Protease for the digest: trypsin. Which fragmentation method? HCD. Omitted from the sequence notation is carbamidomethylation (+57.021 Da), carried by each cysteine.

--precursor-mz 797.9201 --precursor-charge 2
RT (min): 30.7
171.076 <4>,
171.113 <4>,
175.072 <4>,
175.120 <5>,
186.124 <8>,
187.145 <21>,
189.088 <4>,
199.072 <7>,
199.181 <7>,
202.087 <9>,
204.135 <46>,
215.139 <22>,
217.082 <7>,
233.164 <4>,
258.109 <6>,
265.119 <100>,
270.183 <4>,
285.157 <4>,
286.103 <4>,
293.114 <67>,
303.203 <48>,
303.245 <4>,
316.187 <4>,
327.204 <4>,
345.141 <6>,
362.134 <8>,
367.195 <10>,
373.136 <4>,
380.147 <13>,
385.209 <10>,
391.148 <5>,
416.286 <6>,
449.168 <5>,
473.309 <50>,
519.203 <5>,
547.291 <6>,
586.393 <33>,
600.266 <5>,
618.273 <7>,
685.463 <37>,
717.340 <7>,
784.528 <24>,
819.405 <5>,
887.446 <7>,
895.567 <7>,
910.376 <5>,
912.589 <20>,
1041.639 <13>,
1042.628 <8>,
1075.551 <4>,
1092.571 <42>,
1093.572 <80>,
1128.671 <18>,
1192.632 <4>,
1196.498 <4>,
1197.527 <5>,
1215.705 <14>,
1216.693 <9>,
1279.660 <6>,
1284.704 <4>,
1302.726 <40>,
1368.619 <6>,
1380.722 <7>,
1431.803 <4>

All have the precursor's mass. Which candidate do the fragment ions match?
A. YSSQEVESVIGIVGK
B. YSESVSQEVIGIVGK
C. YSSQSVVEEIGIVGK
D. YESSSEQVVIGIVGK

Candidate D. Matched fragment ions of the b and y series: 7 for A, 10 for B, 6 for C and 15 for D.

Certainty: 99%
Ions assigned: 204.135 y2 +GK | 303.203 y3 +V | 416.286 y4 +I | 473.309 y5 +G | 586.393 y6 +I | 685.463 y7 +V | 784.528 y8 +V | 912.589 y9 +Q | 1041.639 y10 +E | 1128.671 y11 +S | 1215.705 y12 +S | 1302.726 y13 +S | 293.114 b2 +YE | 380.147 b3 +S | 910.376 b8 | 186.124 y2-H2O | 895.567 y9-NH3 | 1284.704 y13-H2O | 362.134 b3-H2O | 449.168 b4-H2O | 265.119 a2 | 171.113 internal IG | 175.072 internal SS | 189.088 internal ES-CO | 199.072 internal ES-H2O | 217.082 internal ES | 258.109 internal EQ | 270.183 internal VIG | 327.204 internal QVV | 345.141 internal SEQ | 391.148 internal ESSS